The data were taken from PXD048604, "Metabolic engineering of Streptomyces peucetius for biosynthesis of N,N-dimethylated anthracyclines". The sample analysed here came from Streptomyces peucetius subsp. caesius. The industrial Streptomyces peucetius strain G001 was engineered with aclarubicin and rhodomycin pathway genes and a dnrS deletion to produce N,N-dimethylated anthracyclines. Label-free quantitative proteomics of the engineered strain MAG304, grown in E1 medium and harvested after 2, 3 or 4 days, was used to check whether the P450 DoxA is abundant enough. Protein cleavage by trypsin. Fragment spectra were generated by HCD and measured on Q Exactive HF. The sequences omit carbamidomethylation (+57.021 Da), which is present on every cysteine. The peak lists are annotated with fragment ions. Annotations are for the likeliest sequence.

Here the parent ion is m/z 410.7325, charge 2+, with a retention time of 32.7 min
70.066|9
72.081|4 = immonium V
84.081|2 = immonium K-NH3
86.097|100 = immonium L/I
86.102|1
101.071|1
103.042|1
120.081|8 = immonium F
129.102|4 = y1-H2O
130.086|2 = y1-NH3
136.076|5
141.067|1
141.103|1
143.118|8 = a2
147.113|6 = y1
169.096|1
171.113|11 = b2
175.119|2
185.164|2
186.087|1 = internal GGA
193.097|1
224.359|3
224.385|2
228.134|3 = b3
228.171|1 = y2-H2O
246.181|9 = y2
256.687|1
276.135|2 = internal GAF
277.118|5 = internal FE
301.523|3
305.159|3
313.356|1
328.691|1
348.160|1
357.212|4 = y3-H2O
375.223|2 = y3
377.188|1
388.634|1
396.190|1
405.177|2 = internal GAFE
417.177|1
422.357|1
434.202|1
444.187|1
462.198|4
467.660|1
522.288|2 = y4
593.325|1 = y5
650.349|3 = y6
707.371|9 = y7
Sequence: LGGAFEVK
P(correct): 0.99
Not ruled out: none found
Monoisotopic mass: 819.4491 Da; Matched intensity: 77%; From protein: Sporulation protein (OGH68_07775, A0ABY6I316); Protein positions: 78-85; Protein's organism: Streptomyces peucetius; Observed mass: 819.450 Da